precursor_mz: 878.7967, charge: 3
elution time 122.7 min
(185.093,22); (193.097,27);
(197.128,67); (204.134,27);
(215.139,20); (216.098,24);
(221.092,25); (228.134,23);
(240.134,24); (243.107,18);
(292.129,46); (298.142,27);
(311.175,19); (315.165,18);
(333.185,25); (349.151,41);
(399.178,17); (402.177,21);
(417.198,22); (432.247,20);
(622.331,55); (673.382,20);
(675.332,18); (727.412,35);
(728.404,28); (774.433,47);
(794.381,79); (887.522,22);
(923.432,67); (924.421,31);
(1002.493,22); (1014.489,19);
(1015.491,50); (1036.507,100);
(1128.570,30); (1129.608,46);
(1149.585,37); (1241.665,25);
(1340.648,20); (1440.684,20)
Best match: GYQISQYEIPVVQGGQITIQVEGK
Estimated confidence: 0.90
Runners-up: none
Molecular formula: C118H188N30O38
Calculated mass: 2633.3701 Da
Backbone bonds with an ion: 9 of 23
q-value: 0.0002
Neutral mass: 2633.368 Da
Order taken from the database: G1-Y2, I4-P10, V11-Q13, G14-Q16, I19-Q20, V21-E22, G23-K24
Annotation: [(193.097, "a2"), (204.134, "y2"), (221.092, "b2"), (243.107, "internal QGG"), (315.165, "y3-H2O"), (349.151, "b3"), (432.247, "y4"), (673.382, "y6"), (728.404, "y14++"), (774.433, "y7"), (887.522, "y8"), (1129.608, "y11")]

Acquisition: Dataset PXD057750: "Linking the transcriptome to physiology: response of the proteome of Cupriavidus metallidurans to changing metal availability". Origin (species): Cupriavidus metallidurans CH34. Conditions of this sample: medium: Tris-buffered mineral salt medium with sodium gluconate. Cleavage enzyme: trypsin. The instrument was Orbitrap Exploris 480, and the fragmentation method was HCD.